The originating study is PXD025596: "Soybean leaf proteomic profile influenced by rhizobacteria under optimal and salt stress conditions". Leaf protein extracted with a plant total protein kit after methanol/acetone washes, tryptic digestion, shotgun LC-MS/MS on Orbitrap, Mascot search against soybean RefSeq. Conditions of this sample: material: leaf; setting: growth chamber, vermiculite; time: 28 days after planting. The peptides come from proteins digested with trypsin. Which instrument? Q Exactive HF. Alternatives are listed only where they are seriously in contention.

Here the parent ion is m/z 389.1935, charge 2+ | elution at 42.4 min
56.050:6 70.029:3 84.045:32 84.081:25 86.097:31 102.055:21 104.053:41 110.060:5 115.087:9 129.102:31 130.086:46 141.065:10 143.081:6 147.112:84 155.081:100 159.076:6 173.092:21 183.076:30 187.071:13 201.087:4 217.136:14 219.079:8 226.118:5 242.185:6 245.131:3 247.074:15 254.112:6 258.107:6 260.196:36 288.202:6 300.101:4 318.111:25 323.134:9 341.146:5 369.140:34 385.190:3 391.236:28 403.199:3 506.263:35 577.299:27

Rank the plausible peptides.
EAADMIK
Probability: 0.99

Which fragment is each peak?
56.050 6 unassigned
70.029 3 unassigned
84.045 32 immonium E-H2O
84.081 25 immonium K-NH3
86.097 31 immonium L/I
102.055 21 a1
104.053 41 immonium M
110.060 5 unassigned
115.087 9 AA-CO internal
129.102 31 y1-H2O
130.086 46 y1-NH3
141.065 10 unassigned
143.081 6 AA internal
147.112 84 y1
155.081 100 unassigned
159.076 6 AD-CO internal
173.092 21 a2
183.076 30 b2-H2O
187.071 13 AD internal
201.087 4 b2
217.136 14 MI-CO internal
219.079 8 DM-CO internal
226.118 5 unassigned
242.185 6 y2-H2O
245.131 3 MI internal
247.074 15 DM internal
254.112 6 b3-H2O
258.107 6 AAD internal
260.196 36 y2
288.202 6 unassigned
300.101 4 unassigned
318.111 25 ADM internal
323.134 9 unassigned
341.146 5 unassigned
369.140 34 b4-H2O
385.190 3 unassigned
391.236 28 y3
403.199 3 unassigned
506.263 35 y4
577.299 27 y5